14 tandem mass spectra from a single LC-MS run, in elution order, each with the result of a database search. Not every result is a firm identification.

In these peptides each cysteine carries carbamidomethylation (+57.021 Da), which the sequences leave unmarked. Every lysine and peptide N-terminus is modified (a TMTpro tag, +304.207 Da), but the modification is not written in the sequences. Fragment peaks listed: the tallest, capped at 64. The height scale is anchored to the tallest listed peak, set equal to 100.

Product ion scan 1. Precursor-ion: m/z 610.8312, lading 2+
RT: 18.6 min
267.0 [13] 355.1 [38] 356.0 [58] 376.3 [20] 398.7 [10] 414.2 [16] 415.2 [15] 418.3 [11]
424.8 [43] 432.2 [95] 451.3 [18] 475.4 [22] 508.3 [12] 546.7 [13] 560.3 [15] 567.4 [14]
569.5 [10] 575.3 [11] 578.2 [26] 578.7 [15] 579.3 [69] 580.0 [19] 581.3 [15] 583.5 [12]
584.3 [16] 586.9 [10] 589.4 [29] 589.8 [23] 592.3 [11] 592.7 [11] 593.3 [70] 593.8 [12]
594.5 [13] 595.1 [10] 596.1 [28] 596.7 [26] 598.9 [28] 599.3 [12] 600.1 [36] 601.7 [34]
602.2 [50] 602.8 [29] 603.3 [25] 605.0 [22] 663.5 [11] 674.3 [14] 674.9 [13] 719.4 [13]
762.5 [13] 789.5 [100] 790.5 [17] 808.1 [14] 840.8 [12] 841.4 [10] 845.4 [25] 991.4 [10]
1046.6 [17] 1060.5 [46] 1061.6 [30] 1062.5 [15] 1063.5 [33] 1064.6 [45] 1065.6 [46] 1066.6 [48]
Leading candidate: AVQADQER (0.75)
What each peak is:
mz,ion
432.2,y3
845.4,y7
376.3,b1
475.4,b2
674.3,b4
789.5,b5
1046.6,b7
575.3,a3
414.2,y3-H2O or y7-H2O(2+)
602.2,prec-H2O(2+)
790.5,b5 iso1

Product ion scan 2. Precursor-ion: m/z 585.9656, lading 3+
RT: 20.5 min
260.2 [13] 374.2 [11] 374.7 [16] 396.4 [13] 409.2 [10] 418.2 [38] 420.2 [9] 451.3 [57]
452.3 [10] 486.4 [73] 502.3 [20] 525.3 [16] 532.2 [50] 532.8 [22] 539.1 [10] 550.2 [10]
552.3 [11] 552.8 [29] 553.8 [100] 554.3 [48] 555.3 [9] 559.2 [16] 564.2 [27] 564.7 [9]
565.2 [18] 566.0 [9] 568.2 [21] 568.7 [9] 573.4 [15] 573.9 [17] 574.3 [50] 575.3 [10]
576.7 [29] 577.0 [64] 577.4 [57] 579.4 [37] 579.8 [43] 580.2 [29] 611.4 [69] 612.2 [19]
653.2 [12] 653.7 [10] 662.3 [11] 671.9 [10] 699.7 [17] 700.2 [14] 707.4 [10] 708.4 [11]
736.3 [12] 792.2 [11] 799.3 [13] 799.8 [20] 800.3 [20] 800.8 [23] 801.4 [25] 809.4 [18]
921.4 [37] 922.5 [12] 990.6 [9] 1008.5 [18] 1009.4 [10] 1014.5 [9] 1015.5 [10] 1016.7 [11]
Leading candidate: GSEEVDSHCK (0.65)
What each peak is:
mz,ion
451.3,y1
611.4,y2
418.2,y4(2+)
525.3,y6(2+)
707.4,b4
921.4,b6
1008.5,b7
573.4,b8(2+)
653.2,b9(2+)
550.2,a3
452.3,y1 iso1
612.2,y2 iso1
922.5,b6 iso1
1009.4,b7 iso1

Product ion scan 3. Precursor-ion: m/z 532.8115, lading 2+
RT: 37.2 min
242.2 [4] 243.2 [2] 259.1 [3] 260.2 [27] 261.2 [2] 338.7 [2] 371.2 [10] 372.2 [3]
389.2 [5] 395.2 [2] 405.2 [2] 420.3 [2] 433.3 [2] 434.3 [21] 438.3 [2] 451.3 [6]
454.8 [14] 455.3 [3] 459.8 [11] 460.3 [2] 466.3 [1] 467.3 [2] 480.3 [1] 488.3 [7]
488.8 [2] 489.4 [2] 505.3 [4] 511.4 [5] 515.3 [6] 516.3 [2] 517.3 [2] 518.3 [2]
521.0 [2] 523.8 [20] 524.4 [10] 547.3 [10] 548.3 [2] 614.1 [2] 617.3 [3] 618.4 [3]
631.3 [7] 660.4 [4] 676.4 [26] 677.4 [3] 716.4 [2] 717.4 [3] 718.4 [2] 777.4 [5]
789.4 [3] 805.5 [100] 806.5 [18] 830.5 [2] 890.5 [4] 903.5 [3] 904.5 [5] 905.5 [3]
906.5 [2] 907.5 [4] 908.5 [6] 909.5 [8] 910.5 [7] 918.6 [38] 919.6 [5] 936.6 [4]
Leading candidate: unassigned

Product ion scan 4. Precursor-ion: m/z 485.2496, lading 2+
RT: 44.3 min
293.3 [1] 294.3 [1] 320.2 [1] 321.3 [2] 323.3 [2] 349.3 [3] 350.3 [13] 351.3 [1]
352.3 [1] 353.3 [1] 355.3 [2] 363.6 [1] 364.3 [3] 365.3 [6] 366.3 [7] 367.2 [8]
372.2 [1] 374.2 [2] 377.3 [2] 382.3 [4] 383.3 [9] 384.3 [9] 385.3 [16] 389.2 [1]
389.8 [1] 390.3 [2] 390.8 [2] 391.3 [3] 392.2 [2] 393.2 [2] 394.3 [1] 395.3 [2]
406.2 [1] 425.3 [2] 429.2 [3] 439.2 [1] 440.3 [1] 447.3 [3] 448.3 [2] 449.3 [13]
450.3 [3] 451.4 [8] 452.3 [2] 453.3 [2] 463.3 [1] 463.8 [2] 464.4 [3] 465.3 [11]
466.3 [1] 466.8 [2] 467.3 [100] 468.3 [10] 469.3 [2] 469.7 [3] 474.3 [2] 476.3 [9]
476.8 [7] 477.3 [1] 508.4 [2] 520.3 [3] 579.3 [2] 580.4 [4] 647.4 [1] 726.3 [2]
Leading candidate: none found

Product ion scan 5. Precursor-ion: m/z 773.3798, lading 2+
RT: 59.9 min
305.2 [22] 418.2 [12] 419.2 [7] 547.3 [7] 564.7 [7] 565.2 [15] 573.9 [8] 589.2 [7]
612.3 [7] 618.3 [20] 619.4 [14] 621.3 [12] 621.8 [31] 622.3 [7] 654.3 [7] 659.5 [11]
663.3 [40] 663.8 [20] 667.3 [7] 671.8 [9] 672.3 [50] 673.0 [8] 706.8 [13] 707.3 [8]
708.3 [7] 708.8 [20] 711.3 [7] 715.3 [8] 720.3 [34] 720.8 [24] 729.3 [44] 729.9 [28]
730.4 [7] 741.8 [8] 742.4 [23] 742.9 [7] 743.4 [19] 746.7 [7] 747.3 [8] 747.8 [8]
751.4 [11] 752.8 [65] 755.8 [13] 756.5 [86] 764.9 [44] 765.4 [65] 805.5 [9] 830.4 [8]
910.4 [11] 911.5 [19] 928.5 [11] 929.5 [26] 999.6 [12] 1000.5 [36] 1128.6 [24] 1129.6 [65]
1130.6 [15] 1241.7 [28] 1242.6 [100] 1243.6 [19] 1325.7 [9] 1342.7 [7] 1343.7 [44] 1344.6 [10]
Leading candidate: no peptide assigned

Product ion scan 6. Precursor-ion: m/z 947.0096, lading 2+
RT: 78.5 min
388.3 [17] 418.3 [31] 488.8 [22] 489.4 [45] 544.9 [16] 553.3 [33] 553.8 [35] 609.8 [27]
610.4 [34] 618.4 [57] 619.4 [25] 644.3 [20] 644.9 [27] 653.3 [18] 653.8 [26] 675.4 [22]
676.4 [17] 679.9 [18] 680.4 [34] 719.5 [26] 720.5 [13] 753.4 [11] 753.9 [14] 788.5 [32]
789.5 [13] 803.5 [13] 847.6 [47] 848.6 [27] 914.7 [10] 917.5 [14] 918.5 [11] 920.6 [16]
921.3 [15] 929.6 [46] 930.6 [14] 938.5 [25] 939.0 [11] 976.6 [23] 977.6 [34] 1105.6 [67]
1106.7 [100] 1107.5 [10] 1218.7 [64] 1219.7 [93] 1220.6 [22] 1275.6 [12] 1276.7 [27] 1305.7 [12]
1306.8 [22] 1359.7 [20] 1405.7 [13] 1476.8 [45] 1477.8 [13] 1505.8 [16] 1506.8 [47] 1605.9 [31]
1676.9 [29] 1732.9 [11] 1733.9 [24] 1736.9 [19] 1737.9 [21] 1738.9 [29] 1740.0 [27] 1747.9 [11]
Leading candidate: none found

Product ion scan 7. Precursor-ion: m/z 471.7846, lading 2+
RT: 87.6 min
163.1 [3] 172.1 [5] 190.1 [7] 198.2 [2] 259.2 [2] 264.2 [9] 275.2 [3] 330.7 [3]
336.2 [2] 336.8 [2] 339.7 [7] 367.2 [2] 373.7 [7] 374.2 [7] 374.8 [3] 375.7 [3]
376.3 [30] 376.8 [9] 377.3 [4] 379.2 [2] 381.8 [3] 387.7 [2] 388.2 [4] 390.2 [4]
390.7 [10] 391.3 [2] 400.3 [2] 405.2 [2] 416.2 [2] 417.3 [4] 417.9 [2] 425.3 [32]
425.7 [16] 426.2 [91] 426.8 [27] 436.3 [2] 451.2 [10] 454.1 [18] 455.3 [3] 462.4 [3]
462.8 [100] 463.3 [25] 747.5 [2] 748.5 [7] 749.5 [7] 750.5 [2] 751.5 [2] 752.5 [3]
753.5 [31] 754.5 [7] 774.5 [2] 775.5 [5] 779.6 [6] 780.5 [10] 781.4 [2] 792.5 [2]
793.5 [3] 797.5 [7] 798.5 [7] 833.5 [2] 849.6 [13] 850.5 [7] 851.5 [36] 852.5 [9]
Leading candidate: not identified

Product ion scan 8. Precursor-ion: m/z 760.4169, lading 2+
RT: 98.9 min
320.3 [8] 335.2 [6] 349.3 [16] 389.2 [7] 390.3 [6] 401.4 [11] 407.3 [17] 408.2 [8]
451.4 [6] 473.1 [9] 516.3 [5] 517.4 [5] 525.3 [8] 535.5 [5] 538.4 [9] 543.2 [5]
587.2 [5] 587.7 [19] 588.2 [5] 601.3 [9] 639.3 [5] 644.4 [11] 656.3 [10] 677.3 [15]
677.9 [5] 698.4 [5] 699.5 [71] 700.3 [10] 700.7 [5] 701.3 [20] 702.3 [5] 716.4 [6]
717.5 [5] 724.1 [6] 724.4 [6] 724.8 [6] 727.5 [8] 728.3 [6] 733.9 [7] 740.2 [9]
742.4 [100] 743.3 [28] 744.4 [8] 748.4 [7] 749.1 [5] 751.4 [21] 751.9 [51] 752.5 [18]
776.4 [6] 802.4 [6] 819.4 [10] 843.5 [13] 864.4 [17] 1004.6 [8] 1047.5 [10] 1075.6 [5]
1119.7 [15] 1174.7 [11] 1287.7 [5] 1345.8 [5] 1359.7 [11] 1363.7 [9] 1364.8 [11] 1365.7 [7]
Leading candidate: QEDVVEDLLR (0.60)
What each peak is:
mz,ion
401.4,y3
516.3,y4
843.5,y7
677.3,b3
776.4,b4
1004.6,b6
1119.7,b7
1345.8,b9
727.5,y6-NH3
748.4,a4
751.9,prec-H2O(2+)

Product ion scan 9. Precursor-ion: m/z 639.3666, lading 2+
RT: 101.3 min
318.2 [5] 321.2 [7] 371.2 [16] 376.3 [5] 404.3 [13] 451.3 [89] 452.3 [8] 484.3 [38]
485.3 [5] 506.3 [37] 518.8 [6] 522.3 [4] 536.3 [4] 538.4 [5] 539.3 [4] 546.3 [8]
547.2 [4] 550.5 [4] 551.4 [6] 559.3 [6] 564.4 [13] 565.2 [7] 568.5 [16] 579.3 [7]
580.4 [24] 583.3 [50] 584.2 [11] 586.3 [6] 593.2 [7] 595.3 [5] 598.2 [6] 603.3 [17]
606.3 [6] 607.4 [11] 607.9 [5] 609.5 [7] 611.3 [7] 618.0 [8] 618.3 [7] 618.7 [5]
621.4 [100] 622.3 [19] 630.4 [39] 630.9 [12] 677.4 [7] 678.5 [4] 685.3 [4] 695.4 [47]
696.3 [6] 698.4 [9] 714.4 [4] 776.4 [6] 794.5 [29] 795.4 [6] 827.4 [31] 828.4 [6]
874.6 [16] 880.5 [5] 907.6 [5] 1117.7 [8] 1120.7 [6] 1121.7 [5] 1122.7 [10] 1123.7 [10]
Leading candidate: none found

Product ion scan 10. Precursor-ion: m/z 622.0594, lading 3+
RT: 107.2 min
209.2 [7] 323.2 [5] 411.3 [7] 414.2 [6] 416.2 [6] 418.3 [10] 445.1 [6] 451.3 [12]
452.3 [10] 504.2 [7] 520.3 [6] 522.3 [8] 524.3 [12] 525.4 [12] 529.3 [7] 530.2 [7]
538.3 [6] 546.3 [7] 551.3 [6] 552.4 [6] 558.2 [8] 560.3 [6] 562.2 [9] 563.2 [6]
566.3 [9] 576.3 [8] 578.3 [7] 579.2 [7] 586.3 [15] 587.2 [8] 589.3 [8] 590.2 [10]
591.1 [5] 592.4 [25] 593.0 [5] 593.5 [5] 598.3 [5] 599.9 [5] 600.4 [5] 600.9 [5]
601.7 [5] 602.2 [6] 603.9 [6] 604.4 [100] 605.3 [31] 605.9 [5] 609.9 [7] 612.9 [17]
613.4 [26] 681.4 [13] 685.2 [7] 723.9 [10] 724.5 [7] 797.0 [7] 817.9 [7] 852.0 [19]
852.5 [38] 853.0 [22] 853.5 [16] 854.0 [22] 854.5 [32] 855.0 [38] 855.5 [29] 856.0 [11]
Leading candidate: no confident match

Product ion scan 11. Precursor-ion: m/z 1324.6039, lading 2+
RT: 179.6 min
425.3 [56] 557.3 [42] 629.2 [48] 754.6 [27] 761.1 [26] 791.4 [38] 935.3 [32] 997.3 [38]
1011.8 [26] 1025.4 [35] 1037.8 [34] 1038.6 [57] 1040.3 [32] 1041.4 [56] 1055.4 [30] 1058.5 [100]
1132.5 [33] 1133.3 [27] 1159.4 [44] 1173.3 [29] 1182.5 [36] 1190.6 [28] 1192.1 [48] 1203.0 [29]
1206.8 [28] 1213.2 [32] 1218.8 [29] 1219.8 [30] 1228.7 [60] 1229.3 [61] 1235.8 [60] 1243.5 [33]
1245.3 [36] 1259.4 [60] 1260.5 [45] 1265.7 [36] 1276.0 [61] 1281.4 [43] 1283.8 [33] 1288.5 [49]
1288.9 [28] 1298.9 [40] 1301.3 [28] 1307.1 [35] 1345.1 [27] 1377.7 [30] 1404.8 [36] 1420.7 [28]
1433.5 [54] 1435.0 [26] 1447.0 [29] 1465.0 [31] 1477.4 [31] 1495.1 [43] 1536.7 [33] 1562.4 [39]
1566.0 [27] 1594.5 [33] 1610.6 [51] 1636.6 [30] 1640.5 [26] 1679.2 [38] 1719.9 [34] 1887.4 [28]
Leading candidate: no confident match

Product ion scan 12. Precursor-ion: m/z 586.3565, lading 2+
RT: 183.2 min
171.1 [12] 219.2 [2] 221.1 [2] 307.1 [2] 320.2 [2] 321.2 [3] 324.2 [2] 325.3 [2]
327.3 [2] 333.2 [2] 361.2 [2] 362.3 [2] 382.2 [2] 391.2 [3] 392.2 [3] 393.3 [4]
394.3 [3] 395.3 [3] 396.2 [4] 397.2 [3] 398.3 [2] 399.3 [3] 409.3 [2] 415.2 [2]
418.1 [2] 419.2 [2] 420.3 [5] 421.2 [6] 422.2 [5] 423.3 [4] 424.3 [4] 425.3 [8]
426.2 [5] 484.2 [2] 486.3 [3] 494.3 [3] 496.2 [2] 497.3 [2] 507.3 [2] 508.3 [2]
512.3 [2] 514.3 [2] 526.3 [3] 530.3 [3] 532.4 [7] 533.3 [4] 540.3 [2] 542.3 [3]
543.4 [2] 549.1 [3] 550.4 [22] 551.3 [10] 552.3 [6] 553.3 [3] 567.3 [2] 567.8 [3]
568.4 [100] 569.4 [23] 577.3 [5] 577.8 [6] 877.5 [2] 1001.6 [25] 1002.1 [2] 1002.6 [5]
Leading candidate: no reliable match

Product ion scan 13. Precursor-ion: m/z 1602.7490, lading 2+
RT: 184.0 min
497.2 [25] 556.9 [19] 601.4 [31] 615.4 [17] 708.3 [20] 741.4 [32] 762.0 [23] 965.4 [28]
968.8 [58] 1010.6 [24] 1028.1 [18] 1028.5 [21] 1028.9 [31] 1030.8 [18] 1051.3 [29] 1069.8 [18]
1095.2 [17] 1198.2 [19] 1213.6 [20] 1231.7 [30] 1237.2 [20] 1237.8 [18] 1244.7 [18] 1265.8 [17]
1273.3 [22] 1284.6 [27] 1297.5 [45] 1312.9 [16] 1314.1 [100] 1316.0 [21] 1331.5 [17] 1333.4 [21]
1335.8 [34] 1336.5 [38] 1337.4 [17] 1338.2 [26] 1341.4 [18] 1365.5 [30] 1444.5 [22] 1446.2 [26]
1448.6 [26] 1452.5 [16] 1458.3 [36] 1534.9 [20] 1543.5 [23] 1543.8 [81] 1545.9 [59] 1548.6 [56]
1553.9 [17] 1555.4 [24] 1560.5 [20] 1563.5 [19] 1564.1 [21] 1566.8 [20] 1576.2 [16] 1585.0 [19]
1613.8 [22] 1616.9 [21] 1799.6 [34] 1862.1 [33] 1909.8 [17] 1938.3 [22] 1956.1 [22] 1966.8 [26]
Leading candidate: no confident match

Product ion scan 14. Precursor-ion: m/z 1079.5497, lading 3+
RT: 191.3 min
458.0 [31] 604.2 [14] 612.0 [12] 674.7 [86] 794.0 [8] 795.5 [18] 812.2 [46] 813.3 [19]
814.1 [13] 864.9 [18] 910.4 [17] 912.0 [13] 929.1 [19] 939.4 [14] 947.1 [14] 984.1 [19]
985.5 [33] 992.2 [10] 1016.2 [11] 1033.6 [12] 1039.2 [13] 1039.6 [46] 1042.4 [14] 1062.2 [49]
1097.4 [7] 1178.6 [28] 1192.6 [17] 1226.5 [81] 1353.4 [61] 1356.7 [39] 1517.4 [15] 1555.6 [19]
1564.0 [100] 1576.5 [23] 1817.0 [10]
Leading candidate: unassigned

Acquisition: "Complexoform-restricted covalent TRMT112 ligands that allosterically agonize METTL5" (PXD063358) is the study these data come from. The sample was prepared from Homo sapiens. Chemical proteomic (activity-based protein profiling) study of bicyclopyrrolidine acrylamide stereoprobes to find proteins they engage stereoselectively in human cancer cells, leading to a TRMT112 ligand that acts only in the METTL5 complex. These runs are fractions of one TMT multiplex from protein-directed ABPP in Ramos cells pretreated with non-alkyne competitors or DMSO and then with stereomatched alkyne probes. Conditions of this sample: strain: Ramos; material: cells; extract: streptavidin enrichment of probe-labelled proteins (protein-directed ABPP); method: TMT multiplex, MS3, Orbitrap; multiplexed conditions: DMSO or competitors FWG-1A, FWG-1B, FWG-2A, FWG-2B (50 µM, 3 h) followed by alkyne probes FWG-3A, FWG-3B, FWG-4A, FWG-4B (10 µM, 1 h); fraction: 03. Protease: trypsin. Acquired with CID fragmentation. Expect fragment mass errors of up to 0.5 m/z.